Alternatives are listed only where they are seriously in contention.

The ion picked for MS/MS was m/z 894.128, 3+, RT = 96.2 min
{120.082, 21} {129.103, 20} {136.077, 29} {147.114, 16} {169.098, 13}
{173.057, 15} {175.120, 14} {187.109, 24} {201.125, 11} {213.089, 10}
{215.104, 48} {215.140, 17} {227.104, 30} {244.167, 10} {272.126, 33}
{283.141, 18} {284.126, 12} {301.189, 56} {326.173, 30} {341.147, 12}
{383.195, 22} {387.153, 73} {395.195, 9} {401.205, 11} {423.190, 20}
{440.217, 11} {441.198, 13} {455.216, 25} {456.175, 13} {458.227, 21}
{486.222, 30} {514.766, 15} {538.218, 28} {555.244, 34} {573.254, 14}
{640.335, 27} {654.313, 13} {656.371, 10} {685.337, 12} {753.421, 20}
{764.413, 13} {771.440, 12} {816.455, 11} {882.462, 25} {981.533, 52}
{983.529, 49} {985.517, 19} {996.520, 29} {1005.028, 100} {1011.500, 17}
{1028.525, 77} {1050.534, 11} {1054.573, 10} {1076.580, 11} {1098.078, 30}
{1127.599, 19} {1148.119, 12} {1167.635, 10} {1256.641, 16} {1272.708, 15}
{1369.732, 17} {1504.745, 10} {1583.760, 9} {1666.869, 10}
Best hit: GDVDVSVPEVEGKLEVPDMN(deam)IRGPK
Probability: 99%
PTMs: deamidation on N20 | Formula: C115H190N30O41S | Theoretical neutral mass: 2679.3425 Da | Protein: Neuroblast differentiation-associated protein AHNAK (AHNAK, Q09666) | Residues: 2469-2493 | Order not fixed by the main ion series: G1-D2, P8-K13, P17-R22
Explained peaks:
* 1005.028 = y18²⁺
* 1028.525 = y9
* 387.153 = b4
* 301.189 = y3
* 215.104 = internal DV
* 555.244 = b6-H2O
* 272.126 = b3
* 227.104 = internal PE
* 1098.078 = y20²⁺
* 326.173 = internal VPE
* 486.222 = b5
* 996.520 = y18-NH3²⁺
* 640.335 = internal PEVEGK
* 455.216 = internal PEVE
* 187.109 = internal VS
* 458.227 = a5
* 129.103 = y1-H2O
* 1127.599 = y10
* 1369.732 = y12
* 1011.500 = y9-NH3
* 1256.641 = y11
* 147.114 = y1
* 514.766 = y9²⁺
* 173.057 = b2
* 573.254 = b6
* 441.198 = internal EVPD
* 654.313 = b7-H2O
* 169.098 = internal VS-H2O
* 401.205 = internal VDVS
* 1666.869 = y15-NH3
* 213.089 = internal PD
* 244.167 = y2

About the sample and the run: Sample species: Homo sapiens. The proteins were cleaved with trypsin. Frag. method: HCD.